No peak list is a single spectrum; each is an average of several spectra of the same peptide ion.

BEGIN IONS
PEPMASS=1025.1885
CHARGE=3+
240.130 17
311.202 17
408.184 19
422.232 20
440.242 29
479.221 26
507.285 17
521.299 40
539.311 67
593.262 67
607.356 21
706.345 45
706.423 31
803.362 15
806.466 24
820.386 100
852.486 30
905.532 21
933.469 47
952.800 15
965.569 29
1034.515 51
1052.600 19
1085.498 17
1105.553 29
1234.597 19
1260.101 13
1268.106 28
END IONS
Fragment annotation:
* 408.18 = y3 +M(+15.99)NK
* 479.22 = y4 +A
* 593.26 = y5 +N
* 706.35 = y6 +L
* 820.39 = y7 +N
* 933.47 = y8 +L
* 1034.52 = y9 +T
* 1105.55 = y10 +A
* 1234.60 = y11 +E
* 1268.11 = y24++
* 440.24 = b5
* 539.31 = b6 +V
* 806.47 = b9 +PAV
* 905.53 = b10 +V
* 1052.60 = b11 +F
* 803.36 = y7-NH3
* 422.23 = b5-H2O
* 521.30 = b6-H2O
* 240.13 = int. PAA
* 507.29 = int. PAAVPA
Best candidate: TVPAAVPAVVFLSGGQSEEEATLNLNAM(+15.99)NK
Estimated confidence: good, 90%
Competing matches: none in contention
Modified residues: oxidation on M28
Calculated monoisotopic mass: 3072.5438 Da
Matched intensity: 80%

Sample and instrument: The sample was obtained from Zea mays. The fragmentation method was CID.